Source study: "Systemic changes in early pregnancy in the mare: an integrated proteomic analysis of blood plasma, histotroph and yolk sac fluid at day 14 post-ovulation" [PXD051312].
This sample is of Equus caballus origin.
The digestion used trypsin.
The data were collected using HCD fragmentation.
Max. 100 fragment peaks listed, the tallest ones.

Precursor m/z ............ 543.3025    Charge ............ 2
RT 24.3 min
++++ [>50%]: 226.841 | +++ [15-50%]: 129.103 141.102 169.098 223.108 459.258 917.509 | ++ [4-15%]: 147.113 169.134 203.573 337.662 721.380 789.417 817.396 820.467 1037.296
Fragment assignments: 129.103 y1-H2O; 141.102 a2; 147.113 y1; 169.098 b2; 459.258 y8 2+; 721.380 y6; 917.509 y8
Proposed sequence: PAPVERTTSK (confidence 0.90)
Modified residues: none
Chemical formula: C46H80N14O16
Monoisotopic mass: 1084.5877 Da
Mass error: +2.6 ppm
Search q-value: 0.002
Species: Equus caballus
Precursor neutral mass: 1084.590 Da